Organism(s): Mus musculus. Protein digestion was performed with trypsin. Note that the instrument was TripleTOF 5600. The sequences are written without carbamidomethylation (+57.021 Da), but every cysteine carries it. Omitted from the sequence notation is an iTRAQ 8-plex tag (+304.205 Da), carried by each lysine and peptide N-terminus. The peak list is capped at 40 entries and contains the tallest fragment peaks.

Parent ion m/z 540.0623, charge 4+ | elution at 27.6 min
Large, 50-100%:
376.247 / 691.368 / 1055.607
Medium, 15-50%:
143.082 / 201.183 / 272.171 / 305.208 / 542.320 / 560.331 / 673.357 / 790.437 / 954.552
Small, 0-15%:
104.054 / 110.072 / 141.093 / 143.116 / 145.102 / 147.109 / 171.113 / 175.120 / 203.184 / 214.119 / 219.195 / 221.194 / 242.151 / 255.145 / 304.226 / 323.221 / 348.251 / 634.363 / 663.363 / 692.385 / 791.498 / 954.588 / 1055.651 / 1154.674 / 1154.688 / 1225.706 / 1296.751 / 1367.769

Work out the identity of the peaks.
175.120 (y1), 272.171 (y2), 791.498 (y4), 954.552 (y5), 1055.607 (y6), 1154.688 (y7), 1225.706 (y8), 1296.751 (y9), 1367.769 (y10), 376.247 (b1), 560.331 (b3), 691.368 (b4), 790.437 (b5), 255.145 (y2-NH3), 542.320 (b3-H2O), 673.357 (b4-H2O), 348.251 (a1), 143.082 (internal AA), 143.116 (internal VA-CO), 171.113 (internal VA), 104.054 (M immonium), 305.208 (tag ion)

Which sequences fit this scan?
APSMVAAAVTYSKPR
Match confidence: almost certain, 99%
Could also be: none close